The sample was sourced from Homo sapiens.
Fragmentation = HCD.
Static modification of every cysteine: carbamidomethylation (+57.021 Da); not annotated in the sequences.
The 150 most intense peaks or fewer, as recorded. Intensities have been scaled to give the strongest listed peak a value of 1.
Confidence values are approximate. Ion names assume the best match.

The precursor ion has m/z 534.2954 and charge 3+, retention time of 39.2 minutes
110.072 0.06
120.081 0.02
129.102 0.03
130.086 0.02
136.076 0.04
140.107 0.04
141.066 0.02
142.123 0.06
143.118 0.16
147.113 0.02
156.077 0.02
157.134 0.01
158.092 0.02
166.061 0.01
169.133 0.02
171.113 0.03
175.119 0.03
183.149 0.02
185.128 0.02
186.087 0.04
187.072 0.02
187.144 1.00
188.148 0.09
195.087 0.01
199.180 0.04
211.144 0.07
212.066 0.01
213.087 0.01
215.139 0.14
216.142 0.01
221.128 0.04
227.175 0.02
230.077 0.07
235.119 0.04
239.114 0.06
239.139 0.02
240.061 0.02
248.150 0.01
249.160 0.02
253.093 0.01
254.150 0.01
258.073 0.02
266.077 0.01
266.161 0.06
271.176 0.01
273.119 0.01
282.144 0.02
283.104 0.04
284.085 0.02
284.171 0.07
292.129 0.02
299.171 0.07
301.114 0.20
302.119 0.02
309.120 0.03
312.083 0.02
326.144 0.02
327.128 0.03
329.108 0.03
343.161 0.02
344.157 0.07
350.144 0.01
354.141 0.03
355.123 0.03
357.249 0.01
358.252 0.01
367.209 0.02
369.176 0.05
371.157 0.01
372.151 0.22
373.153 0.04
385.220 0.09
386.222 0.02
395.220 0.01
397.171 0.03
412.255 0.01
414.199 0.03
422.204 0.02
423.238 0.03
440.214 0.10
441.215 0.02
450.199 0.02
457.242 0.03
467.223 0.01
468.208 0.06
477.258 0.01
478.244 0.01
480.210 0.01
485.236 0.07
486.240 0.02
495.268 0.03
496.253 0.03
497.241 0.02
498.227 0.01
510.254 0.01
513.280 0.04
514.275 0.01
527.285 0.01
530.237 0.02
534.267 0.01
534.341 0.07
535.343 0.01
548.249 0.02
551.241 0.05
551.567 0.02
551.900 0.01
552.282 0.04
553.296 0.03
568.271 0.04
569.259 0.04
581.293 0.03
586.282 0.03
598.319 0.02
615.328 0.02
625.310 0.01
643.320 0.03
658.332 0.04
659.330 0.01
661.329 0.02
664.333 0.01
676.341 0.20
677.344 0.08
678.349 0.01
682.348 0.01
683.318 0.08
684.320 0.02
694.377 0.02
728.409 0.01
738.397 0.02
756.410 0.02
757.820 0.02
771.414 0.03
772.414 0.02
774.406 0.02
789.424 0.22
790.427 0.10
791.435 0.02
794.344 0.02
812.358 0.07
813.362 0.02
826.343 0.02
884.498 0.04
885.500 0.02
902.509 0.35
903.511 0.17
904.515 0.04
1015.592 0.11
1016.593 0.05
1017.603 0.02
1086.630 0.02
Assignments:
y1	147.113
y2	284.171
y3	385.220
y4	513.280
y5	676.341
y6	789.424
y6++	395.220
y7	902.509
y8	1015.592
y9	1086.630
b2	215.139
b6	586.282
y1-H2O	129.102
y1-NH3	130.086
y2-H2O	266.161
y3-H2O	367.209
y4-H2O	495.268
y4-NH3	496.253
y5-H2O	658.332
y6-H2O	771.414
y7-H2O	884.498
b5-H2O	497.241
b6-H2O	568.271
b6-NH3	569.259
a2	187.144
internal-LA-CO	157.134
internal-NA-CO	158.092
internal-LA	185.128
internal-NA	186.087
internal-AD	187.072
internal-II-CO	199.180
internal-II	227.175
internal-DN	230.077
internal-TH	239.114
internal-YQ	292.129
internal-NAI	299.171
internal-ADN	301.114
internal-ADNA	372.151
internal-NAII	412.255
internal-LADN	414.199
internal-YQTH	530.237
imm H	110.072
imm Y	136.076
a2 M+1	188.148
b2 M+1	216.142
internal-ADN M+1	302.119
internal-ADNA M+1	373.153
y3 M+1	386.222
y5-H2O M+1	659.330
y5 M+1	677.344
y5 M+2	678.349
y6-H2O M+1	772.414
y6 M+1	790.427
y6 M+2	791.435
y7-H2O M+1	885.500
y7 M+1	903.511
y7 M+2	904.515
y8 M+1	1016.593
y8 M+2	1017.603
Possible peptides:
- TLADNAIIIYQTHK | almost certain, 99%
Modifications: none | Elemental formula: C72H117N19O22 | Monoisotopic mass: 1599.8621 Da | Precursor mass error: +1.4 ppm | Bond coverage: 10 of 13 | From protein: Ceramide transfer protein (CERT1, Q9Y5P4) | Residues: 483-496 | Observed mass: 1599.864 Da | Order not shown by the fragments: T1-L2, A3-N5